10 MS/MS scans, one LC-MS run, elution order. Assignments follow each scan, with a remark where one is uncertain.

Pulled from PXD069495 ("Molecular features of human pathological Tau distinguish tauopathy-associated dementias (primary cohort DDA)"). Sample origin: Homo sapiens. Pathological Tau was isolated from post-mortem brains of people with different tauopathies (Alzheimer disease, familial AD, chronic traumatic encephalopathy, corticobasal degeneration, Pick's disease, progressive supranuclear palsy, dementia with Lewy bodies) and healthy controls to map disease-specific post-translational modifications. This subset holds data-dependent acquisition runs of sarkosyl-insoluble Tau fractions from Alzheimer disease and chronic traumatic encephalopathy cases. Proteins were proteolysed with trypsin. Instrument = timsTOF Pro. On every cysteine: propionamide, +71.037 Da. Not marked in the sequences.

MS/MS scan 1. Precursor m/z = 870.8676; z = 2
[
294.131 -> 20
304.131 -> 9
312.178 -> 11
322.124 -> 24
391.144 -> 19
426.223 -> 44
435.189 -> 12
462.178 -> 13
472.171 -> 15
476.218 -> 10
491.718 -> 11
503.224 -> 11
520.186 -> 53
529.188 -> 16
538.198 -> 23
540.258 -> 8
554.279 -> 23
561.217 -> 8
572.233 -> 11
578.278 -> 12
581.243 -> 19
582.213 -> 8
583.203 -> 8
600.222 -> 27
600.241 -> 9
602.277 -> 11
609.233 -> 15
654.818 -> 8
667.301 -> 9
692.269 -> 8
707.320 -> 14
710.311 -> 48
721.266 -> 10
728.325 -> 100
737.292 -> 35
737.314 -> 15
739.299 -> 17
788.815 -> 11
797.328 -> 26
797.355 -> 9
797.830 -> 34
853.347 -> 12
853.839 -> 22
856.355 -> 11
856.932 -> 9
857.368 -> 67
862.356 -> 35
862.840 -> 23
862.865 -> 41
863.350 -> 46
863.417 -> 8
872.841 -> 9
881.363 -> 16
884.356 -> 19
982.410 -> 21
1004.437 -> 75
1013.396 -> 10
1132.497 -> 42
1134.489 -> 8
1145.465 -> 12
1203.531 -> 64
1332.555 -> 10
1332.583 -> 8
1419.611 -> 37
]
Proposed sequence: FCSEAQFECQNHR - secure
Intensity explained: 66%
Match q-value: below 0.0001
Marked peaks: 294.131 [a2], 312.178 [y2], 322.124 [b2], 391.144 [b3-H2O], 426.223 [y3], 476.218 [int EAQF], 520.186 [b4-H2O], 538.198 [b4], 554.279 [y4], 581.243 [a5], 602.277 [y9++], 609.233 [b5], 710.311 [y11++], 728.325 [y5], 737.292 [b6], 788.815 [y12-NH3++], 797.328 [y12++], 797.830 [y12++ 13C], 857.368 [y6], 862.356 [p-NH3++], 862.865 [p-NH3++ 13C], 884.356 [b7], 1004.437 [y7], 1013.396 [b8], 1132.497 [y8], 1203.531 [y9], 1332.583 [y10], 1419.611 [y11]

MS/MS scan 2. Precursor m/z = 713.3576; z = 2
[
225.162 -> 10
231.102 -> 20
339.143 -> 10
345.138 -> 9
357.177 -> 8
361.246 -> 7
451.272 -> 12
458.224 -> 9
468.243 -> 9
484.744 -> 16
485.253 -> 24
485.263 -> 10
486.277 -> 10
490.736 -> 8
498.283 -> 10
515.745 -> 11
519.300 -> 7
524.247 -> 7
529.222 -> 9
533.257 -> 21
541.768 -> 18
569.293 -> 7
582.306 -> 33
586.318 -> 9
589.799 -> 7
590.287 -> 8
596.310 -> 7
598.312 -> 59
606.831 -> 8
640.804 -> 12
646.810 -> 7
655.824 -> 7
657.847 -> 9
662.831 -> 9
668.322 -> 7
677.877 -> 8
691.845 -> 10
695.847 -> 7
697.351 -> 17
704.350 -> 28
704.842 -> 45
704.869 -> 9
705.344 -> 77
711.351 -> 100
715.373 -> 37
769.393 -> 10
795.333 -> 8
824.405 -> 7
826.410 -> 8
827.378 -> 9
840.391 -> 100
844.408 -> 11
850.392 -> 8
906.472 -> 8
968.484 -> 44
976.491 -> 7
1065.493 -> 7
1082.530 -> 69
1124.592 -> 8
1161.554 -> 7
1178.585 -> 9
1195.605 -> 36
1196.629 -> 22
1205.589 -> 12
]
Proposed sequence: TELNKEEMYIR - secure
Intensity explained: 70%
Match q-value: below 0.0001
Marked peaks: 231.102 [b2], 357.177 [int ELN], 451.272 [y3], 458.224 [b4], 484.744 [y7++], 533.257 [y8-NH3++], 541.768 [y8++], 569.293 [b5-NH3], 582.306 [y4], 586.318 [b5], 589.799 [y9-NH3++], 598.312 [y9++], 662.831 [y10++], 697.351 [b6-H2O], 704.350 [p-H2O++], 704.842 [p-NH3++], 705.344 [p-NH3++ 13C], 711.351 [y5], 715.373 [b6], 827.378 [b7-NH3], 840.391 [y6], 844.408 [b7], 968.484 [y7], 1065.493 [y8-NH3], 1082.530 [y8], 1178.585 [y9-NH3], 1195.605 [y9]

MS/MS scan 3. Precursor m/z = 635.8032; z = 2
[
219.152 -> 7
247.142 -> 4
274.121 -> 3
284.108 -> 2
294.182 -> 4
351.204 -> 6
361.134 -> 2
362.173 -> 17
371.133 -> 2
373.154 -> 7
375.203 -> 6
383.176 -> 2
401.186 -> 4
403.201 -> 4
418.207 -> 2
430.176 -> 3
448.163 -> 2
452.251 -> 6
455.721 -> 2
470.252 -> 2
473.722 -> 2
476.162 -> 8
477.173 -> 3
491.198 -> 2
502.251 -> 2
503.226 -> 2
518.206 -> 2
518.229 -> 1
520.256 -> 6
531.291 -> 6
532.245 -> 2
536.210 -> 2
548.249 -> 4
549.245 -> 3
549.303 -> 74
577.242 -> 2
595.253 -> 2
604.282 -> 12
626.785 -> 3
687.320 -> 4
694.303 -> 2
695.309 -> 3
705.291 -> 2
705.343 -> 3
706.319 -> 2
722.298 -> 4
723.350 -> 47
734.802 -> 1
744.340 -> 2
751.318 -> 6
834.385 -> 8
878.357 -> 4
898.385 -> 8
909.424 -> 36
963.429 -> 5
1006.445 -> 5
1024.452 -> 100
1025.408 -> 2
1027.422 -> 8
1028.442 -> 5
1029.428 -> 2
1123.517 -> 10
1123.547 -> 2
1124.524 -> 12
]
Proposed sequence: VFDCLKDGM(ox)R - favoured
Marked peaks: 219.152 [a2], 247.142 [b2], 362.173 [b3], 477.173 [y4-NH3], 518.206 [b4-H2O], 536.210 [b4], 604.282 [y5-H2O], 626.785 [p-H2O++], 909.424 [y7], 1006.445 [y8-H2O], 1024.452 [y8]

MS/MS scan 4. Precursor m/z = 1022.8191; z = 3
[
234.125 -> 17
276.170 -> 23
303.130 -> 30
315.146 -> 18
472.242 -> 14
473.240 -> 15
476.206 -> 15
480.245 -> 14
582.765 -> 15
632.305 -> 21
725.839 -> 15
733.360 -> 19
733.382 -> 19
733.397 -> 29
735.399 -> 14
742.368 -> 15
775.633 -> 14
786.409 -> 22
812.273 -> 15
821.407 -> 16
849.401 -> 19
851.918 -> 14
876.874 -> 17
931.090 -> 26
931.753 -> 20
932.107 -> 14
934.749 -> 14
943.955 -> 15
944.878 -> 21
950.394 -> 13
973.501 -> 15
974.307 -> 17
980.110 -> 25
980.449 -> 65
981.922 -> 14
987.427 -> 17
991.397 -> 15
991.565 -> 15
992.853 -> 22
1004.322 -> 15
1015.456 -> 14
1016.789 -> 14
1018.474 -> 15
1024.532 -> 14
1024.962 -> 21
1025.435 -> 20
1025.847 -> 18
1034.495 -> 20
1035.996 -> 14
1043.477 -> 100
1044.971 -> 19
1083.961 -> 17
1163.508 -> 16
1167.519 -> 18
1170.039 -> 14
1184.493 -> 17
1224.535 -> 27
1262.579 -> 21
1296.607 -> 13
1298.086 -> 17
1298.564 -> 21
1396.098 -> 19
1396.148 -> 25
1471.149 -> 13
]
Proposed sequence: KFPVFNPATEEELCQVEEGDKEDVDK - probable
Intensity explained: 27%
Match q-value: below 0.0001
Marked peaks: 276.170 [b2], 733.382 [y6], 733.397 [b6], 931.090 [y24+++], 943.955 [b16-NH3++], 980.110 [y25+++], 980.449 [y25+++ 13C], 1016.789 [p-H2O+++], 1163.508 [y10], 1167.519 [b20++], 1224.535 [y21++], 1262.579 [y11], 1298.086 [y22++], 1396.148 [y24++]

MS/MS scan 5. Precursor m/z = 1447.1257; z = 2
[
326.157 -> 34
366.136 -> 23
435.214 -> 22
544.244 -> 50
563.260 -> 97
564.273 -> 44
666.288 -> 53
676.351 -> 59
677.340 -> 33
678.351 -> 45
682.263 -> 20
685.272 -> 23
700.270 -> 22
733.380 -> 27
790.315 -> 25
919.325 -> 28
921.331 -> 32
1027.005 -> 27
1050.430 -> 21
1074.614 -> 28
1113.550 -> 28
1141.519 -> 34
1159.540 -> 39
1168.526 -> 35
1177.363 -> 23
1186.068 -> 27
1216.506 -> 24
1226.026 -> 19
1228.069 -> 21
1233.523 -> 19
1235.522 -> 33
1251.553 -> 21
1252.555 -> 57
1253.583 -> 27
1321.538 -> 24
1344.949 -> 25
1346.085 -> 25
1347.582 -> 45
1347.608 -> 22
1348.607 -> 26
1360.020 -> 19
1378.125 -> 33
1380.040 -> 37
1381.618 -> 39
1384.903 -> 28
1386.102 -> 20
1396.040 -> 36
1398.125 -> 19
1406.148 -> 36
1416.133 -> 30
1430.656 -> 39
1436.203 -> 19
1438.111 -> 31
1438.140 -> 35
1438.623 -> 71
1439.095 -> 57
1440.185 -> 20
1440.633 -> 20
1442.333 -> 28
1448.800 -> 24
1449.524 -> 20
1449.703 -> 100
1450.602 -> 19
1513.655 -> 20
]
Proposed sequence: EAQNTCAM(ox)LTTFNEIDM(ox)SNIQEMR - probable
Intensity explained: 26%
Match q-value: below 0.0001
Marked peaks: 544.244 [b5], 563.260 [y4], 676.351 [y5], 700.270 [b6-H2O], 919.325 [b8-NH3], 1226.026 [y20++], 1233.523 [b11-H2O], 1235.522 [y10-NH3], 1251.553 [b11], 1252.555 [y10], 1381.618 [y11], 1438.111 [p-H2O++], 1438.623 [p-NH3++]

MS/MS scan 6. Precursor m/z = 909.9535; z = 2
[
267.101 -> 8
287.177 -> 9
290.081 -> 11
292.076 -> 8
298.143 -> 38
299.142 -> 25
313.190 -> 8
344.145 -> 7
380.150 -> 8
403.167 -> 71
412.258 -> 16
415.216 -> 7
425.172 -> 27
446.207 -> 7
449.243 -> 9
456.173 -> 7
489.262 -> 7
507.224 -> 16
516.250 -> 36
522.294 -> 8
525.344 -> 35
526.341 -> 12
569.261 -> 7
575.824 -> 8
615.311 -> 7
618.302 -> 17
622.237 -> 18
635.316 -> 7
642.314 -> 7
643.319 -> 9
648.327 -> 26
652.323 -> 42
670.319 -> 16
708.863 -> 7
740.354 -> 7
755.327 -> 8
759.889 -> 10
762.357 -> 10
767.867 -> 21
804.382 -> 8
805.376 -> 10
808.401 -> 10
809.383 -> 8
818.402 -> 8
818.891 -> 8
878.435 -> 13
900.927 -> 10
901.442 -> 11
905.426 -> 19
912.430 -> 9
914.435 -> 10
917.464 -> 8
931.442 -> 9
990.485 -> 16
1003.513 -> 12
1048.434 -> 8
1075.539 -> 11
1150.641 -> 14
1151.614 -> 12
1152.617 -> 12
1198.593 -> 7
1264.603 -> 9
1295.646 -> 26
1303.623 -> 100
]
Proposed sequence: DCLIPMGITSENVAER - probable
Intensity explained: 35%
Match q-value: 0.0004
Marked peaks: 290.081 [b2], 403.167 [b3], 516.250 [b4], 643.319 [y12-H2O++], 652.323 [y12++], 708.863 [y13++], 804.382 [y7], 900.927 [p-H2O++], 901.442 [p-NH3++], 905.426 [y8], 914.435 [b8], 1075.539 [y10], 1303.623 [y12]

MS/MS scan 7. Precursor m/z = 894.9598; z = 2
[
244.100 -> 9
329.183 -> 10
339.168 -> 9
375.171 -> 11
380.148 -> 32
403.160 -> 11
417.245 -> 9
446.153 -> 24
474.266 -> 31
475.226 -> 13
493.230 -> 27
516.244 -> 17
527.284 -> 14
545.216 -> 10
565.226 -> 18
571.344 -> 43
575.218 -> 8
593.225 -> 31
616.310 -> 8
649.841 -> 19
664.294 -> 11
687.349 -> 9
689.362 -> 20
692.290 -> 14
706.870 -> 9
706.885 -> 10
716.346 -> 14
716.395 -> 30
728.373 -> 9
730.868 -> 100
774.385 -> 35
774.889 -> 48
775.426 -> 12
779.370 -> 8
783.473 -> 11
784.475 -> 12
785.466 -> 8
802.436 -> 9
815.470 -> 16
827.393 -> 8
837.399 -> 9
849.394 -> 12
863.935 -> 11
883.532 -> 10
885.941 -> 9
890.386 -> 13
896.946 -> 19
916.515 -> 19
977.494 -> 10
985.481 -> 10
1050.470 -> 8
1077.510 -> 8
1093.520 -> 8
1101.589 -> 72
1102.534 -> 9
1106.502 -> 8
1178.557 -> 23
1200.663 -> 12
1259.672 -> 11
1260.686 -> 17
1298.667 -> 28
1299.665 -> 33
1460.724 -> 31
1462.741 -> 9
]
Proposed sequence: GALSPGGFDDSTLPLVDK - probable
Intensity explained: 26%
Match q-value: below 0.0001
Marked peaks: 329.183 [b4], 571.344 [y5], 616.310 [y11-H2O++], 687.349 [b8], 730.868 [y14++], 774.385 [y15++], 774.889 [y15++ 13C], 785.466 [y7], 885.941 [p-H2O++], 1460.724 [y14]

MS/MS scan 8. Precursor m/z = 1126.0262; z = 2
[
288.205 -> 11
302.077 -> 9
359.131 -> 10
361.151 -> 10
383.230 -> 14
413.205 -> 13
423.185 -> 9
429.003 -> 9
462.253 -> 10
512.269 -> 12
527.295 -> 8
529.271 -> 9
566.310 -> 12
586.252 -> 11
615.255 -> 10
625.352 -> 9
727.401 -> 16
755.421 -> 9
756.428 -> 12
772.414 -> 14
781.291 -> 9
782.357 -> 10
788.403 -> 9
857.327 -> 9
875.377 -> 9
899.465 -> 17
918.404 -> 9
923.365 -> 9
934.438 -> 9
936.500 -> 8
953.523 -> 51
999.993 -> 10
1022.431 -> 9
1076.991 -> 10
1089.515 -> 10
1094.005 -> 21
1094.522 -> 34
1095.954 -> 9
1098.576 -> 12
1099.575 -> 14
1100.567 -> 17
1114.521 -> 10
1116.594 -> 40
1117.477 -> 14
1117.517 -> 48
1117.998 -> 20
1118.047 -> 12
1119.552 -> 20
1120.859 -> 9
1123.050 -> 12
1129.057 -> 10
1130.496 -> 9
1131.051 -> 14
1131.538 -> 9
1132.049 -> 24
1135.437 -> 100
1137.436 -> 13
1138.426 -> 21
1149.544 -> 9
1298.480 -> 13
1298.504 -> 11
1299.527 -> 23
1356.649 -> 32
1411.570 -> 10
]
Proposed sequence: VPSVELTNLYPYCDYEM(ox)K - probable
Intensity explained: 36%
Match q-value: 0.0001
Marked peaks: 383.230 [b4], 423.185 [y3], 512.269 [b5], 586.252 [y4], 625.352 [b6], 857.327 [y6-H2O], 936.500 [b9-NH3], 953.523 [b9], 1098.576 [b10-H2O], 1099.575 [b10-NH3], 1116.594 [b10], 1117.517 [p-NH3++], 1135.437 [y8], 1298.504 [y9], 1411.570 [y10]

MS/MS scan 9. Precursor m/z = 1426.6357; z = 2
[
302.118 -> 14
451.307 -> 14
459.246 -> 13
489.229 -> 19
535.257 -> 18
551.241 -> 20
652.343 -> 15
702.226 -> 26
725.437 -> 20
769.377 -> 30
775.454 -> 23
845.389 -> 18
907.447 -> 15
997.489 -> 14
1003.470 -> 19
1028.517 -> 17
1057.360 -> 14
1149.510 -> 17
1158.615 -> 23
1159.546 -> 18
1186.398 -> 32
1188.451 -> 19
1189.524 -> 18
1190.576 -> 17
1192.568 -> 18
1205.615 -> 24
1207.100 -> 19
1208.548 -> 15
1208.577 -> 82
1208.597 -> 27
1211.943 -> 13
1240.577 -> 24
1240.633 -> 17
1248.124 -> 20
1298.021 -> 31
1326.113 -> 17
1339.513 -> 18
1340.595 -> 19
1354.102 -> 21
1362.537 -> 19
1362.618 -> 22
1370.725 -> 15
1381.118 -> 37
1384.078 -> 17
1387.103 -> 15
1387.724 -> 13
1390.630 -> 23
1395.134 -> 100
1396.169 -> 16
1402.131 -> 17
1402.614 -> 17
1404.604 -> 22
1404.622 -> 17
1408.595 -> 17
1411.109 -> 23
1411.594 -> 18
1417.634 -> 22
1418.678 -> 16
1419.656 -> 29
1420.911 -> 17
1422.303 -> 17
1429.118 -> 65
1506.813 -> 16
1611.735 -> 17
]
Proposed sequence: M(ox)CDPGM(ox)TAFEPEALGNLVEGLDFHR - uncertain
Marked peaks: 459.246 [y3], 1057.360 [b9], 1186.398 [b10], 1208.577 [y22++], 1417.634 [p-H2O++]

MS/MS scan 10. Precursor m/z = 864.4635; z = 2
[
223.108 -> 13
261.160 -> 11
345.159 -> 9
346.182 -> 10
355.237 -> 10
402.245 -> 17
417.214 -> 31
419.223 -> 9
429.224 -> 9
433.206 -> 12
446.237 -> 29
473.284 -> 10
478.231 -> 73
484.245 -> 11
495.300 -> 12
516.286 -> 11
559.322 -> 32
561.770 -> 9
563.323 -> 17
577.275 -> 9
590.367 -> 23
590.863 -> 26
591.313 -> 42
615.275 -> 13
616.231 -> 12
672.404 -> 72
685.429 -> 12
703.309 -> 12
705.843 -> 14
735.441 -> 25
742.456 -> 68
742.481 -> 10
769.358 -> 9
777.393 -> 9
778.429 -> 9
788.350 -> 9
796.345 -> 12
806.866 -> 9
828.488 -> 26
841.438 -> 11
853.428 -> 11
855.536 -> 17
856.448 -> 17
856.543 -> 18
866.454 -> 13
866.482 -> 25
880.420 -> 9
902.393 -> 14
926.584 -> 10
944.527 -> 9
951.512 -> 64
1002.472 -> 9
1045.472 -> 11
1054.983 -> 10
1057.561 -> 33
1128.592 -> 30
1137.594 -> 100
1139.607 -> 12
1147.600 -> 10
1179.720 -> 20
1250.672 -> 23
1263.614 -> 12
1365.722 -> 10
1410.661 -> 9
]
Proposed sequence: SYLNIWSELQAYIK - probable
Intensity explained: 28%
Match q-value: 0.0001
Marked peaks: 223.108 [a2], 478.231 [b4], 591.313 [b5], 735.441 [y6], 777.393 [b6], 951.512 [y8], 1137.594 [y9], 1250.672 [y10]
Apparently also in the isolation window: TFIPGQGNNAYVFPGVALGVIAGGIR, charge 3, m/z 863.48; its peaks: 402.245 [y4], 473.284 [y5], 516.286 [b5], 742.456 [y8], 855.536 [y9], 926.584 [y10], 1179.720 [y13]